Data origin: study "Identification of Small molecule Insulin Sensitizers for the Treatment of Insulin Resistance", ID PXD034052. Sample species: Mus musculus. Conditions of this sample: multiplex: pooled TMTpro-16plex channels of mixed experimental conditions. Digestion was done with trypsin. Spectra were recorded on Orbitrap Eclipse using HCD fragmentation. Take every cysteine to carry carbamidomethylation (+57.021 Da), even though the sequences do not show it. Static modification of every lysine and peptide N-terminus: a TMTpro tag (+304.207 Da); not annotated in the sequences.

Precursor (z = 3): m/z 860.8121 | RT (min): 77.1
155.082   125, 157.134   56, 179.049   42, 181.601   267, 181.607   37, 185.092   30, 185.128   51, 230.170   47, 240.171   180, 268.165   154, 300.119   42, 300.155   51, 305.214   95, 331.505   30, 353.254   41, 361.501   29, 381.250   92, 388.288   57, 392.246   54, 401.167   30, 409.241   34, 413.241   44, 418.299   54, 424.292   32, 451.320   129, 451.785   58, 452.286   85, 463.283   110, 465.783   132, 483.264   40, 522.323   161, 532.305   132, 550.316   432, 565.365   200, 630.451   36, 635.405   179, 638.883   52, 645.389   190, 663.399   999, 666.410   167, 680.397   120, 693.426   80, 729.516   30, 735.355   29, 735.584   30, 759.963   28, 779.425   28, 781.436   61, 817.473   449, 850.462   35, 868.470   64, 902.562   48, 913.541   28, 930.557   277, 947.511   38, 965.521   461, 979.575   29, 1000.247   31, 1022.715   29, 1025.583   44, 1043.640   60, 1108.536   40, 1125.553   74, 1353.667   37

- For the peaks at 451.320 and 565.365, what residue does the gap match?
  The gap is 114.045, which matches asparagine (N), residue mass 114.043.

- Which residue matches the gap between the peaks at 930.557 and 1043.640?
  A residue mass of 113.084, that of leucine or isoleucine (L/I), matches the observed gap of 113.083.

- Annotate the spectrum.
  y1 451.320, y2 565.365, y3 666.410, y4 781.436, y5 868.470, y6 965.521, y6++ 483.264, y7 1125.553, y9 1353.667, b1 392.246, b2 463.283, b3 550.316, b4 663.399, b6 817.473, b7 930.557, b8 1043.640, y5-H2O 850.462, y6-H2O 947.511, b3-H2O 532.305, b4-H2O 645.389, a3 522.323, a4 635.405, a7 902.562, int PG 155.082, int LA-CO 157.134, int PS 185.092, int LA 185.128, int IPG 268.165, int PSD 300.119, int ALD 300.155, int IPGI 381.250, int PSDT 401.167, int LALD 413.241, int PGILA 452.286, intact tag 305.214

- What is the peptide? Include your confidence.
  SASIPGILALDLCPSDTNK
Conf.: very high
Competing matches: none